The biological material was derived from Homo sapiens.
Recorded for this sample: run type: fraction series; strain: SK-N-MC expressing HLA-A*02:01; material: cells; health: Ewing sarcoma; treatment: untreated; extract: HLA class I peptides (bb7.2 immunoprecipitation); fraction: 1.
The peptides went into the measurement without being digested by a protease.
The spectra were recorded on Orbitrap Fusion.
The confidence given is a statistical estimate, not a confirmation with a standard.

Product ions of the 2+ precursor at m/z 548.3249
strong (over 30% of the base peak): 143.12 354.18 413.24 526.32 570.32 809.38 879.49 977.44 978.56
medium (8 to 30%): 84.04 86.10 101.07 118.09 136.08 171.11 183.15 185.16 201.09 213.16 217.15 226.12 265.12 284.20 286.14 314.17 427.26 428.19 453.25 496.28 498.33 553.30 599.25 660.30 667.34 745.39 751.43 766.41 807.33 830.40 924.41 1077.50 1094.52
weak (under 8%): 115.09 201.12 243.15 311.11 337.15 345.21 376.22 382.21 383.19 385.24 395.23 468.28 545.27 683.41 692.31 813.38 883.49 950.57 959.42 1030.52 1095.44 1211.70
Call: VLAEIPQQVV [75%] / VLAELPQQVV [20%]
The sequence fits with Ile and with Leu.
Observed mass: 1094.635 Da
Fragment matches (best match):
ion	m/z
y_1	118.09
y_2	217.15
y_3	345.21
y_5	570.32
y_6	683.41
y_8	883.49
b_2	213.16
b_3	284.20
b_4	413.24
b_5	526.32
b_7	751.43
b_8	879.49
b_9	978.56
y_5-NH3	553.30
b_4-H2O	395.23
a_2	185.16
a_4	385.24
a_5	498.33
a_9	950.57
int(AE)	201.09
int(PQ)	226.12
int(LAE)	314.17
int(PQQ)	354.18
int(LAEI)	427.26
int(PQQV)	453.25
E-H2O immonium	84.04
L/I immonium	86.10
Q immonium	101.07
Apparently also in the isolation window: AVDPLGNYM(+15.99)V/2 at m/z 547.76, with b_2 171.11, y_2 265.12, b_3 286.14, b_4 383.19, y_3 428.19, b_5 496.28, y_5 599.25, b_7 667.34, y_7 809.38, b_8 830.40, y_8 924.41, b_9 977.44